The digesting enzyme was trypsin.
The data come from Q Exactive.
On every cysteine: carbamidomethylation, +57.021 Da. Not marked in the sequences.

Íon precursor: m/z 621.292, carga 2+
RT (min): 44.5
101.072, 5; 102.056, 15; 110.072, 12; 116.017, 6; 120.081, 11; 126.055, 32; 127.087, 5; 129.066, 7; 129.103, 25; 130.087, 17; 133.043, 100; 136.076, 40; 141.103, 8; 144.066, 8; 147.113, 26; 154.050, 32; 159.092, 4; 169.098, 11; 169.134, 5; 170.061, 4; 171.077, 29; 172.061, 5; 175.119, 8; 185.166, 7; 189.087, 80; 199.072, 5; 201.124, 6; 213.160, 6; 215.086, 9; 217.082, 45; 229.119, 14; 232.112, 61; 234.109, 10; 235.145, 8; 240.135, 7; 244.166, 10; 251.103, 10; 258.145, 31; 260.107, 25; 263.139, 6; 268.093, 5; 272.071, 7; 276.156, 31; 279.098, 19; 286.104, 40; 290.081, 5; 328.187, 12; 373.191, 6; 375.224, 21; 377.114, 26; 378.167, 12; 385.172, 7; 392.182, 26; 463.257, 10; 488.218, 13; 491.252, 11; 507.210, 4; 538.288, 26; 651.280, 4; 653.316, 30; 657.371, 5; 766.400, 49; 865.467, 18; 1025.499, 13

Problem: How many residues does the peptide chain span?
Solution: It has 10 residues.

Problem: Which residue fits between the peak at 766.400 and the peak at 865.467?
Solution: The gap is 99.067, which matches valine (V), residue mass 99.068.

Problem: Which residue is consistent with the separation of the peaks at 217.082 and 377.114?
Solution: Spacing 160.032 -> cysteine (C) with carbamidomethylation, residue mass 160.031.

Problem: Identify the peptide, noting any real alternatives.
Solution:
1. SECVIDYVEK (99%)

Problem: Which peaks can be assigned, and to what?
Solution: {"102.06": "immonium E", "129.10": "y1-H2O", "130.09": "y1-NH3", "133.04": "immonium C(cam)", "136.08": "immonium Y", "147.11": "y1", "189.09": "a2", "199.07": "b2-H2O", "217.08": "b2", "258.15": "y2-H2O", "276.16": "y2", "328.19": "int(VID)", "373.19": "int(CVI)", "375.22": "y3", "377.11": "b3", "378.17": "int(DYV)", "392.18": "int(IDY)", "488.22": "int(CVID)", "491.25": "int(VIDY)", "507.21": "int(DYVE)", "538.29": "y4", "653.32": "y5", "766.40": "y6", "865.47": "y7", "1025.50": "y8"}

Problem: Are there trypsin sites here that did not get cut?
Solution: No, none.

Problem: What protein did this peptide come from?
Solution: 10-formyltetrahydrofolate dehydrogenase (ALDH1L1, H9H007), residues 414 to 423.

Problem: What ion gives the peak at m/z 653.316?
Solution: m/z 653.316 is identified as y5, representing the last 5 residues (DYVEK), charge 1+.

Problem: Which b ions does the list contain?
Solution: b2 and b3.